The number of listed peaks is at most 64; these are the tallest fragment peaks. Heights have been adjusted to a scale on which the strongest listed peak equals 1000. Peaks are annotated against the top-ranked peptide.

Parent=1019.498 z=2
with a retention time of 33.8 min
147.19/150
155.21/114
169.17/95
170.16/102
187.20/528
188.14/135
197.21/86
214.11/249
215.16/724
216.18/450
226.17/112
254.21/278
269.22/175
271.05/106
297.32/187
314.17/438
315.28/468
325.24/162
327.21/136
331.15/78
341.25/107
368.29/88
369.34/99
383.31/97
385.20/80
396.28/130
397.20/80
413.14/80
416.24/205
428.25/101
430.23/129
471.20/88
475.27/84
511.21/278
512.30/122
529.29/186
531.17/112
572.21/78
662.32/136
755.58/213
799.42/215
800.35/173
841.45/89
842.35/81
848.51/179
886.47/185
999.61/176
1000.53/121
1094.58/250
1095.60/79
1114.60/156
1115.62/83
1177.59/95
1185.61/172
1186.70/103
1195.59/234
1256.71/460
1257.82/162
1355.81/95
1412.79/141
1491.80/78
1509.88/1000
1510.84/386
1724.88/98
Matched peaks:
y1 +K 147.19
y3 +PA 315.28
y4 +T 416.24
y6 +MD 662.32
y7 +H 799.42
y8 +S 886.47
y9 +L 999.61
y10 +D 1114.60
y11 +A 1185.61
y12 +A 1256.71
y13 +V 1355.81
y14 +G 1412.79
y15 +P 1509.88
y15++ 755.58
y17 +NT 1724.88
b2 +DV 215.16
b3 +V 314.17
b4 +N 428.25
b5 +T 529.29
y3-H2O 297.32
y15-H2O 1491.80
b2-H2O 197.21
b5-H2O 511.21
a2 187.20
y9 iso1 1000.53
y10 iso1 1115.62
y11 iso1 1186.70
y12 iso1 1257.82
y15 iso1 1510.84
Peptide matches:
1) DVVNTPGVAADLSHMDTPAK | 99%
Modified residues: none
Molecular formula: C86H140N24O31S
Calculated mass: 2036.9837 Da
Backbone bonds with an ion: 16 of 19
Protein's organism: Apis mellifera
Measured neutral mass: 2036.981 Da
Order taken from the database: D1-V2, M15-D16, P18-A19

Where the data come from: Organism of origin: Apis mellifera. Experimental condition: material: hemocytes; extract: cell-surface tryptic shaving peptides. Enzyme: trypsin. The instrument in this experiment was Orbitrap Exploris 240; ions were fragmented by HCD. Low-resolution MS/MS; allow 0.5 m/z on fragment masses.